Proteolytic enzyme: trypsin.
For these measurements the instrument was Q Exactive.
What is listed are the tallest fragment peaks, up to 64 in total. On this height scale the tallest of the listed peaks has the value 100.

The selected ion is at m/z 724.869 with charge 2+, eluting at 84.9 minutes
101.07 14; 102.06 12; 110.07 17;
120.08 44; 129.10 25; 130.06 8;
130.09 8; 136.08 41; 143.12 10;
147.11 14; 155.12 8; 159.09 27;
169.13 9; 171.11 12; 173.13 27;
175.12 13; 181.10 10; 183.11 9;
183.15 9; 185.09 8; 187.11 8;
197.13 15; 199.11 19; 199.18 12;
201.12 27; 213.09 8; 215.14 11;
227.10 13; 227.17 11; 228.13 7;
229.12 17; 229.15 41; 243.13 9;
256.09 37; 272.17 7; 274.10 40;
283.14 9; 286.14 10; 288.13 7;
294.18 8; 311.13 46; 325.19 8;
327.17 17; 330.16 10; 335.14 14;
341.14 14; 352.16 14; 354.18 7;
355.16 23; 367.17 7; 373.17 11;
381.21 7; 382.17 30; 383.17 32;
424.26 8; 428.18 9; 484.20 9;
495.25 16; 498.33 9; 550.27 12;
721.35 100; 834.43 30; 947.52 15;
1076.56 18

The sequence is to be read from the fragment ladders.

For the precursor at m/z 724.869 in charge state 2+, the neutral mass is 1447.723 Da.

The y ions, taken from the C-terminus, build up from water plus a proton (19.018):
y1 147.11: +128.09 = K
y2 294.18: +147.07 = F
y3 381.21: +87.03 = S
y4 495.25: +114.04 = N
y6 721.35: +226.10 = a mass that would fit E + P
y7 834.43: +113.08 = L/I
y8 947.52: +113.09 = L/I
y9 1076.56: +129.04 = E
Between the last y ion and the whole peptide (MH+): 372.17 = maybe W + W

Start at 1.007 (a proton) and follow the b series from the N-terminus:
b? 274.10: +273.09 = a mass that would fit S + W
b? 373.17: +99.07 = V

These steps get as far as [273.09]VELL[226.10]NSFK, leaving the gaps open. I and L are not distinguished.

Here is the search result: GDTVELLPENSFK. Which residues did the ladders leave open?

273.09: GDT, 273.096 by calculation
226.10: PE, 226.095 by calculation
Peptide mass: 1447.719 Da (calculated).

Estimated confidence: 0.99
Peak labels:
  102.06 imm(E)
  120.08 imm(F)
  129.10 y1-H2O
  130.09 y1-NH3
  147.11 y1
  256.09 b3-H2O
  274.10 b3
  294.18 y2
  330.16 TVE internal
  341.14 PEN internal
  355.16 b4-H2O
  373.17 b4
  381.21 y3
  428.18 PENS internal
  484.20 b5-H2O
  495.25 y4
  721.35 y6
  834.43 y7
  947.52 y8
  1076.56 y9